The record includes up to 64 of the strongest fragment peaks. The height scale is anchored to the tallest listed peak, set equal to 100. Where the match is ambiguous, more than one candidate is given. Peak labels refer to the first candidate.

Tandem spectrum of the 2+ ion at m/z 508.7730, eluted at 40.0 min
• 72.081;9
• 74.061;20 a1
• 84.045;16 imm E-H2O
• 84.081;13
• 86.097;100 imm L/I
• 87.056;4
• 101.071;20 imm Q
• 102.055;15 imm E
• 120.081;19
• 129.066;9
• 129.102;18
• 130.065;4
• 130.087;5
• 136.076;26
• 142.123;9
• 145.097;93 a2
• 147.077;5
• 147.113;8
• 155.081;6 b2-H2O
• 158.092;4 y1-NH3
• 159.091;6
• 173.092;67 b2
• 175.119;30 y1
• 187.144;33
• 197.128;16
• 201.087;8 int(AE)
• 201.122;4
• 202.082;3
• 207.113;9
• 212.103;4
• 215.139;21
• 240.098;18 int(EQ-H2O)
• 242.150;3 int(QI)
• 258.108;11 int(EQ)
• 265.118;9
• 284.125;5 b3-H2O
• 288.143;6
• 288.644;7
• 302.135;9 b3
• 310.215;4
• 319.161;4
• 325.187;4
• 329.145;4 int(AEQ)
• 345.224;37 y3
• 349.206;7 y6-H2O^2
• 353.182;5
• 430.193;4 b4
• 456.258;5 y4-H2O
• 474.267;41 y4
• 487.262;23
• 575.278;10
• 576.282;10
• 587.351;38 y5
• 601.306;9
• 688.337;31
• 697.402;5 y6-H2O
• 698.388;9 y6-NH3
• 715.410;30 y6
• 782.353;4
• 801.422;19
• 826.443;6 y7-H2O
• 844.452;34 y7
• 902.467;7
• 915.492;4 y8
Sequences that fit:
1. TAEQIEGIR (confidence 99%)
Modifications: none
Chemical formula: C42H73N13O16
Calculated monoisotopic mass: 1015.5298 Da
Matched intensity: 63%
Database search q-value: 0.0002
Protein: Methionine aminopeptidase (map, D8DXX3)
Position in protein: 41-49
Observed mass: 1015.531 Da
Residues whose order the peaks leave open: G7-I8
Probable second peptide in the scan: ITISNPTNR, 2+, precursor 508.28. Ions: b2 215.14, y4 487.26, y5 601.31, y6 688.34, y7 801.42, y8 902.47

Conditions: The sample was sourced from Segatella baroniae B14. Protein extraction, SDS-PAGE, in-gel tryptic digest, STAGE tips; nano-LC (C18, 110 min gradient) on Q Exactive HF-X, label-free quantification with MaxQuant. Experimental condition: strain: B14; material: cells; medium: M2-B. Digested with trypsin. Spectra were acquired by HCD fragmentation.